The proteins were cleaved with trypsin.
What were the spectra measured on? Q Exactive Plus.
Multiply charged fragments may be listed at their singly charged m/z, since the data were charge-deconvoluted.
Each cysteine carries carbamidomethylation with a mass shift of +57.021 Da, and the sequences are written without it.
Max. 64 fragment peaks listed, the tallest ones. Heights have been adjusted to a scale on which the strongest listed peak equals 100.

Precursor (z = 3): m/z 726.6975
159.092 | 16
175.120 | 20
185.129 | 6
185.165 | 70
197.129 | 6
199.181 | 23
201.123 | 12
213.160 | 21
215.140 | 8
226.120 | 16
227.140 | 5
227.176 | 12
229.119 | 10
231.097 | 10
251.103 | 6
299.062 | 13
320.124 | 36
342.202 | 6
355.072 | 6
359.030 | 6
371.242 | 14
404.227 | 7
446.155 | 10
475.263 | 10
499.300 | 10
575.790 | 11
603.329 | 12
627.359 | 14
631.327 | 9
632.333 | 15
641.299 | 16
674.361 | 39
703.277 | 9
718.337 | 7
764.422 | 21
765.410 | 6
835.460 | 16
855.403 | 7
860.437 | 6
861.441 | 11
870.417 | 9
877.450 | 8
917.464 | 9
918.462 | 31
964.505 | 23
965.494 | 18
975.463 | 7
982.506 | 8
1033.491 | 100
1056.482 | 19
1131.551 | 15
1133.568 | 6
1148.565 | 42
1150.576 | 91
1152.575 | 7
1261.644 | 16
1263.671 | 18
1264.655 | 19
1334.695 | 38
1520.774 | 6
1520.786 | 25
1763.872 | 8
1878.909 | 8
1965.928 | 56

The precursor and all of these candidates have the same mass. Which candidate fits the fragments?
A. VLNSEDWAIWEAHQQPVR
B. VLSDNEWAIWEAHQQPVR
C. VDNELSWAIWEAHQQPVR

(B)
Series b and y, matched ions: 15 for A, 17 for B and 14 for C.

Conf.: firm
Peak annotations: 175.120 y1 +R; 371.242 y3 +PV; 499.300 y4 +Q; 627.359 y5 +Q; 764.422 y6 +H; 835.460 y7 +A; 964.505 y8 +E; 1150.576 y9 +W; 575.790 y9²⁺; 1263.671 y10 +I; 632.333 y10²⁺; 1334.695 y11 +A; 1520.774 y12 +W; 1763.872 y14 +NE; 1878.909 y15 +D; 1965.928 y16 +S; 213.160 b2 +VL; 1133.568 y9-NH3; 185.165 a2; 185.129 int(AI); 197.129 int(PV); 201.123 int(LS); 226.120 int(QP); 446.155 int(SDNE); 159.092 imm. W